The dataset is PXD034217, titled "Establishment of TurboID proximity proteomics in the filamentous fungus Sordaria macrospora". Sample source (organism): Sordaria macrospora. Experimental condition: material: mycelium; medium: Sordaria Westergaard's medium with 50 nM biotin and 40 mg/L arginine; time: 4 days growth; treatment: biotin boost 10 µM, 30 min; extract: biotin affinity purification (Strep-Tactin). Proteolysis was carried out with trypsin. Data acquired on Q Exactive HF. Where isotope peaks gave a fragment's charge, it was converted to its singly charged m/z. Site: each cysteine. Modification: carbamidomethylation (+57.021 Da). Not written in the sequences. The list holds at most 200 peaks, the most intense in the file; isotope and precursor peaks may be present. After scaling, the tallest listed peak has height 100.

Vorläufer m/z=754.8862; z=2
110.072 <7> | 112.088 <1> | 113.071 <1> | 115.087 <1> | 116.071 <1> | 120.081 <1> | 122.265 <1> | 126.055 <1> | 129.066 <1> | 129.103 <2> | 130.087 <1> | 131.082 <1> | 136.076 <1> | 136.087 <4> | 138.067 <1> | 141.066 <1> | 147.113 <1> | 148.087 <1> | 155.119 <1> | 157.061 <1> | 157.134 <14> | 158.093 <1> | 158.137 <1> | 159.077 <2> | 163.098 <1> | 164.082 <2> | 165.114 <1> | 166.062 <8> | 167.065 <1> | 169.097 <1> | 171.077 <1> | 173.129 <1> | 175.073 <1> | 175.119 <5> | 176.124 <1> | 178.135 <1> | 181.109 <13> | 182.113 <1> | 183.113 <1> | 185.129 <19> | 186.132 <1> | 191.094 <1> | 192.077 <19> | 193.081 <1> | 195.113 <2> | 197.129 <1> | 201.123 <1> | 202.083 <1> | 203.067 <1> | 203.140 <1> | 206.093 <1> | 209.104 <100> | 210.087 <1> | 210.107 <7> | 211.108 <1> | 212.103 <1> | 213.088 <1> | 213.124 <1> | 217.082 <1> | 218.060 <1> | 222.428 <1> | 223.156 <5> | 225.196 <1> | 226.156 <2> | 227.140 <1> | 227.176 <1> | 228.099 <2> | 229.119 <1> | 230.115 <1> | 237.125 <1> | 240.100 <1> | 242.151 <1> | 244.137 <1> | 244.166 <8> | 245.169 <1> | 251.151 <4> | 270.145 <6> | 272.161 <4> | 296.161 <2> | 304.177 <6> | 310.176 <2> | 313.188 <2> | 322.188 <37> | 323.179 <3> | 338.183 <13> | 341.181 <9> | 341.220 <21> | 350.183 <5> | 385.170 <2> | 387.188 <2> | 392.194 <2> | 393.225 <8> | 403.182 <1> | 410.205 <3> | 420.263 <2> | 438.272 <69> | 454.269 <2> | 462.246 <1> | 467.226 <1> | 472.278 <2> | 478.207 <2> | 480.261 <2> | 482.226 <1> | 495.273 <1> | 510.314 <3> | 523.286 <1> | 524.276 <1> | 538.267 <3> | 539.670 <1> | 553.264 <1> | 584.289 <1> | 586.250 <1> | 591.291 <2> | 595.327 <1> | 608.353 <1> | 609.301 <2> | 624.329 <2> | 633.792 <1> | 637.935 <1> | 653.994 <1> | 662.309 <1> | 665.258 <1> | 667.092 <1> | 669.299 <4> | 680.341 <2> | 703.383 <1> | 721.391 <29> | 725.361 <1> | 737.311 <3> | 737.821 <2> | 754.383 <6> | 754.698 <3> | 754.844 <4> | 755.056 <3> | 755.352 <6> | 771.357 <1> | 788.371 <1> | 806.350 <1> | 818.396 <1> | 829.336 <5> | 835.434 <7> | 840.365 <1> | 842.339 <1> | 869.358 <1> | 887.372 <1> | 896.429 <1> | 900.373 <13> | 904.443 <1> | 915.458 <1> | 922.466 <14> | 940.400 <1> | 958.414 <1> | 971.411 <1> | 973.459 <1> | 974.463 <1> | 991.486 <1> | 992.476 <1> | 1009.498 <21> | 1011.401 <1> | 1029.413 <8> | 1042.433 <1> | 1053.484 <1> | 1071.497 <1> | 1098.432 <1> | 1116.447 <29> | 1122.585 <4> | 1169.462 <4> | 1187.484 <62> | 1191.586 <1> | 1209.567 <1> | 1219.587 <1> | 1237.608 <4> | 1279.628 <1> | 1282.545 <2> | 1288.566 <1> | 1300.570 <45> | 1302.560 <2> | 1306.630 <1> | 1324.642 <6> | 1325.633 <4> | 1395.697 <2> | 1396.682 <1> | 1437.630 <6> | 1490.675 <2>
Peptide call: IASS[+27.9949]LSSNPDAPPPK (0.90)
Modified residues: formylation on S4
Molecular formula: C65H105N17O24
Calculated mass: 1507.7518 Da
Mass error: +4.0 ppm
Share of listed intensity explained: 30%
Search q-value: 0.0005
Measured neutral mass: 1507.758 Da
Interpreted peaks: 129.103 = y1-H2O+ | 130.087 = y1-NH3+ | 147.113 = y1+ | 157.134 = a2+ | 158.137 = a2+ M+1 | 185.129 = b2+ | 186.132 = b2+ M+1 | 226.156 = y2-H2O+ | 227.140 = y2-NH3+ | 244.166 = y2+ | 245.169 = y2+ M+1 | 272.161 = b3+ | 341.220 = y3+ | 387.188 = b4+ | 403.182 = int(SS[+27.9949]LS) | 420.263 = y4-H2O+ | 438.272 = y4+ | 703.383 = y7-H2O+ | 721.391 = y7+ | 771.357 = b8-NH3+ | 835.434 = y8+ | 922.466 = y9+ | 991.486 = y10-H2O+ | 992.476 = y10-NH3+ | 1009.498 = y10+ | 1053.484 = b11-H2O+ | 1071.497 = b11+ | 1122.585 = y11+ | 1237.608 = y12+ | 1306.630 = y13-H2O+ | 1324.642 = y13+